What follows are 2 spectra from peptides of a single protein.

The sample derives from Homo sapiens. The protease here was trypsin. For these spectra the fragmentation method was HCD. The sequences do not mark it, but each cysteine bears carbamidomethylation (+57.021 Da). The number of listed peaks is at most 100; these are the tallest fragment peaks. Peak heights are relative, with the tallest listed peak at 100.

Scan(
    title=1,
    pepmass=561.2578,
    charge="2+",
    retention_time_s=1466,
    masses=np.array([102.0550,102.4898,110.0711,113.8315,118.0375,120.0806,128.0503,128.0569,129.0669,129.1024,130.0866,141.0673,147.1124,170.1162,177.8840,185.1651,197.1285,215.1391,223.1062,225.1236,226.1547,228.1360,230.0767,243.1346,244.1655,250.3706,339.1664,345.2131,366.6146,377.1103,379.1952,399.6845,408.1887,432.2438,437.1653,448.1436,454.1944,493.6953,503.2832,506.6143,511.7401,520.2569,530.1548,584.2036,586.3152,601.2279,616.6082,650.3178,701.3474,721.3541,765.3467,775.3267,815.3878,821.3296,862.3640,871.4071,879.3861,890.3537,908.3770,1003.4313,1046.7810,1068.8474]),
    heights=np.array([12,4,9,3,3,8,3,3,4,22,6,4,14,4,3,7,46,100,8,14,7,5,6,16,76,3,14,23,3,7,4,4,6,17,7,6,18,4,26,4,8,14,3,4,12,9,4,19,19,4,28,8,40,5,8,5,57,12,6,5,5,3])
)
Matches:
1) ELNDM[+15.9949]ASTPK (prob. 99%)
Peak assignments:
* 102.0550 = a_1
* 129.1024 = y_1-H2O
* 130.0866 = y_1-NH3
* 147.1124 = y_1
* 215.1391 = a_2
* 225.1236 = b_2-H2O
* 226.1547 = y_2-H2O
* 228.1360 = LN internal
* 230.0767 = ND internal
* 243.1346 = b_2
* 244.1655 = y_2
* 339.1664 = b_3-H2O
* 345.2131 = y_3
* 377.1103 = NDM[+15.9949] internal
* 432.2438 = y_4
* 454.1944 = b_4-H2O
* 503.2832 = y_5
* 586.3152 = y_6-CH4SO
* 601.2279 = b_5-H2O
* 650.3178 = y_6
* 701.3474 = y_7-CH4SO
* 765.3467 = y_7
* 815.3878 = y_8-CH4SO
* 862.3640 = y_8-NH3
* 879.3861 = y_8

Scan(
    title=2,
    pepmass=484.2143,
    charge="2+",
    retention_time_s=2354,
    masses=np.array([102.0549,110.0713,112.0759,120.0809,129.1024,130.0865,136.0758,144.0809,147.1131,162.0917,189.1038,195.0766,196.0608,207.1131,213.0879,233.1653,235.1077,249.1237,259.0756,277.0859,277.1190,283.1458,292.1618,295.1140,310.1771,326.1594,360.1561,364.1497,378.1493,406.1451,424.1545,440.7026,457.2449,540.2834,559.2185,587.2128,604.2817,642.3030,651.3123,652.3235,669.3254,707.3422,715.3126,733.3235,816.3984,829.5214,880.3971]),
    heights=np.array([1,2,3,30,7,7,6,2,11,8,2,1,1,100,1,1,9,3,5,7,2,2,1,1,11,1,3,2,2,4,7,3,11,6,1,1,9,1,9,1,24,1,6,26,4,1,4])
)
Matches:
1) SFEM[+15.9949]FYK (prob. 99%)
Peak assignments:
* 102.0549 = immonium E
* 120.0809 = immonium F
* 129.1024 = y_1-H2O
* 130.0865 = y_1-NH3
* 136.0758 = immonium Y
* 147.1131 = y_1
* 207.1131 = a_2
* 235.1077 = b_2
* 249.1237 = FE-CO internal
* 259.0756 = EM[+15.9949]-H2O internal
* 277.0859 = EM[+15.9949] internal
* 277.1190 = FE internal
* 295.1140 = M[+15.9949]F internal
* 310.1771 = y_2
* 364.1497 = b_3
* 406.1451 = FEM[+15.9949]-H2O internal
* 424.1545 = FEM[+15.9949] internal
* 440.7026 = y_6++
* 457.2449 = y_3
* 540.2834 = y_4-CH4SO
* 604.2817 = y_4
* 669.3254 = y_5-CH4SO
* 715.3126 = y_5-H2O
* 733.3235 = y_5
* 816.3984 = y_6-CH4SO
* 880.3971 = y_6

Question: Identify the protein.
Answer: Sushi, von Willebrand factor type A, EGF and pentraxin domain-containing protein 1 (SVEP1, Q4LDE5).